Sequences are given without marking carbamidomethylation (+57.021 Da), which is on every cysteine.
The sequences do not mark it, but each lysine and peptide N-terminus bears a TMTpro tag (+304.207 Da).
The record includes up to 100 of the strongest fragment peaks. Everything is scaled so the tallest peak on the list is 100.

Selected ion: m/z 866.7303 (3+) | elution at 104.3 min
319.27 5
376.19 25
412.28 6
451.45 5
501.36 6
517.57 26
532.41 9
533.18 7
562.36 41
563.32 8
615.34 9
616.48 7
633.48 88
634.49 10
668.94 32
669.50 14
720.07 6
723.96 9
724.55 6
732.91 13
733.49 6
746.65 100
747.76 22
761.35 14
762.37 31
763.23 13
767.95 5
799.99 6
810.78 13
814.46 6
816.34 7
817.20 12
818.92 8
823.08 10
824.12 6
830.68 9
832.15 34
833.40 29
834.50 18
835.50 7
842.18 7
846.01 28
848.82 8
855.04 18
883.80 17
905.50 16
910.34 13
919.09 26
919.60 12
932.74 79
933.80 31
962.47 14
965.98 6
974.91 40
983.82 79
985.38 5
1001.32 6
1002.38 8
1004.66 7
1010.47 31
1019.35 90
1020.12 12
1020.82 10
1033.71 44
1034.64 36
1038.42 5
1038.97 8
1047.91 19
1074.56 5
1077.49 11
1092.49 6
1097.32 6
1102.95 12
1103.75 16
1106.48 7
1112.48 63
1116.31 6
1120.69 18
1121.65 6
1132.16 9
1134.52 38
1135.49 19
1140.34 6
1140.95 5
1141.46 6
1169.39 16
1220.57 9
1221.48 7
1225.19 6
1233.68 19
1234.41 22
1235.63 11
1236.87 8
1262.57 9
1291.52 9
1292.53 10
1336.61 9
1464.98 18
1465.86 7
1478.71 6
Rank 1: NLTLWTSDTQGDEAEAGEGGEN
Reliability: 99%
Formula: C101[13C]7H165N27[15N]2O45
Intensity explained: 66%
Bonds covered: 18 of 21
Protein: 14-3-3 protein zeta/delta (Ywhaz, P63101)
Taxon: Mus musculus
Observed mass: 2597.169 Da
Stretches of unproven order: N1-L2, T3-L4, D8-T9
Fragment assignments:
319.27: y3
376.19: y4
562.36: y6
762.37: y8
833.40: y9
962.47: y10
1077.49: y11
1134.52: y12
1262.57: y13
1478.71: y15
532.41: b2
746.65: b4
932.74: b5
1033.71: b6
517.57: b6²⁺
1120.69: b7
668.94: b9²⁺
1464.98: b10
761.35: b11²⁺
818.92: b12²⁺
883.80: b13²⁺
919.09: b14²⁺
983.82: b15²⁺
1019.35: b16²⁺
1047.91: b17²⁺
1112.48: b18²⁺
1169.39: b20²⁺
1233.68: b21²⁺
615.34: y7-H2O
816.34: y9-NH3
1103.75: b7-NH3
633.48: b3 or y7
563.32: y6 13C
747.76: b4 13C
763.23: y8 13C
834.50: y9 13C
933.80: b5 13C
1034.64: b6 13C
1121.65: b7 13C
1135.49: y12 13C
1465.86: b10 13C

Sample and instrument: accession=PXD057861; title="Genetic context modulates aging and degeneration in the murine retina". Organism of origin: Mus musculus. Digestion was done with trypsin. Acquired on Orbitrap Eclipse with CID. Fragment tolerance: 0.5 m/z.